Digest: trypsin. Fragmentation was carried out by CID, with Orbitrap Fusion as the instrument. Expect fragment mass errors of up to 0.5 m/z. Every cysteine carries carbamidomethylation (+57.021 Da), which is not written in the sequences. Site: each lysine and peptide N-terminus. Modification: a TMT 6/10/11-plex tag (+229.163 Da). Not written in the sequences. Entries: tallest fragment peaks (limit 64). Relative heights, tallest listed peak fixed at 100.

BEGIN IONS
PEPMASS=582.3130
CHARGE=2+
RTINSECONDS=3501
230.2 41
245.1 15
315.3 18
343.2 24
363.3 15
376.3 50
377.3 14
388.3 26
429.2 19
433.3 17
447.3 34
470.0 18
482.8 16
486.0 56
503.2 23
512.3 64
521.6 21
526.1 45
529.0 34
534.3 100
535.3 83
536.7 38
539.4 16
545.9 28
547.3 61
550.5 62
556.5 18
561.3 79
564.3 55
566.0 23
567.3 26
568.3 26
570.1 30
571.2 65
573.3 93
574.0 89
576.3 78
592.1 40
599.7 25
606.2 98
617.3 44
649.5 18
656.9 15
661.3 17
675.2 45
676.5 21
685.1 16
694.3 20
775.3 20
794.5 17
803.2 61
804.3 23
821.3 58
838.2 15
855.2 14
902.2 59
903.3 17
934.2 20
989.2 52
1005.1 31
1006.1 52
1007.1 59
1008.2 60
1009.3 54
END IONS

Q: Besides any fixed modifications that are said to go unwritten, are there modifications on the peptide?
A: Modifications to report: none.

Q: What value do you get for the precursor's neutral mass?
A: Evaluating 2 × (m/z − 1.00728) gives 1162.611 Da.

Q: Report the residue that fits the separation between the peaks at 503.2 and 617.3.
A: Spacing 114.1 -> asparagine (N), residue mass 114.0.

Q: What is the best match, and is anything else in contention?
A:
  LCNWVSR (0.99)

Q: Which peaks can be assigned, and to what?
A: 547.3 (y4+), 661.3 (y5+), 821.3 (y6+), 343.2 (b1+), 503.2 (b2+), 617.3 (b3+), 803.2 (b4+), 902.2 (b5+), 989.2 (b6+), 315.3 (a1+), 573.3 (parent-H2O++), 804.3 (b4+ isotope), 903.3 (b5+ isotope)

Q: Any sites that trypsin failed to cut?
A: None were missed.

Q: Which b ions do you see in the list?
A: b1, b2, b3, b4, b5 and b6.